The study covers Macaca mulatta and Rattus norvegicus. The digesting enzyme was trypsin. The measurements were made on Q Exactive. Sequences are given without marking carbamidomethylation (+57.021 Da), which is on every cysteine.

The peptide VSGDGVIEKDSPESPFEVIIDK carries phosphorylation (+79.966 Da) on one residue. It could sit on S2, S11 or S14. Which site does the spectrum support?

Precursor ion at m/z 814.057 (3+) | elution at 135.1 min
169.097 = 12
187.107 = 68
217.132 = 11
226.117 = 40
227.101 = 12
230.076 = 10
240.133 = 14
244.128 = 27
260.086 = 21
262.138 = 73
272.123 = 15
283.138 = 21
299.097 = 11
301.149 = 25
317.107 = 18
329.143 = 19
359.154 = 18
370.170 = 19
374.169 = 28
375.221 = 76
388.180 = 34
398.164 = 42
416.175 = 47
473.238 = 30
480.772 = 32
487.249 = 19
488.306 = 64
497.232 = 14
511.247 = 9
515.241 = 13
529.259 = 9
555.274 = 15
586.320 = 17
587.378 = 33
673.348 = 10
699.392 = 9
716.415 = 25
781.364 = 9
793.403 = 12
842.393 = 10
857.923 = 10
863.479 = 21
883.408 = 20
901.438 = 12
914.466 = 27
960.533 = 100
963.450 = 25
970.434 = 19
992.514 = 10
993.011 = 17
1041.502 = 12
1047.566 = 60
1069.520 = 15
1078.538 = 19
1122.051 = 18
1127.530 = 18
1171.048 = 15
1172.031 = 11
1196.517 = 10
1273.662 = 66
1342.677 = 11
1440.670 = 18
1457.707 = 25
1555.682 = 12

S11 accounts for y9 at 1047.566 and y11 at 1273.662, which S14 cannot do. Modification at S11 explains b2 at 187.107, b5 at 416.175 and y16^2 at 963.450; modification at S2 does not. Modified at S11: VSGDGVIEKDS[Phospho]PESPFEVIIDK.

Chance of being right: 0.99
Peak annotations: 169.097 b2-18 | 187.107 b2 | 226.117 b3-18 | 227.101 internal-PE | 230.076 internal-GDG | 244.128 b3 | 260.086 internal-SGD | 262.138 y2 | 272.123 internal-DGV | 317.107 internal-SGDG | 329.143 internal-GDGV | 359.154 b4 | 374.169 internal-PFE | 375.221 y3 | 388.180 a5 | 398.164 b5-18 | 416.175 b5 | 473.238 internal-PFEV | 480.772 y8^2 | 487.249 a6 | 488.306 y4 | 497.232 b6-18 | 515.241 b6 | 586.320 internal-PFEVI | 587.378 y5 | 699.392 y6-17 | 716.415 y6 | 793.403 y14-98^2 | 842.393 y14^2 | 857.923 y15-98^2 | 863.479 y7 | 914.466 y16-98^2 | 960.533 y8 | 963.450 y16^2 | 992.514 y18-98^2 | 993.011 y18-98^2 13C | 1041.502 y18^2 | 1047.566 y9 | 1069.520 b11-98 | 1078.538 y20-98^2 | 1122.051 y21-98^2 | 1127.530 y20^2 | 1171.048 y21^2 | 1273.662 y11 | 1342.677 y12-98 | 1440.670 y12 | 1457.707 y13-98 | 1555.682 y13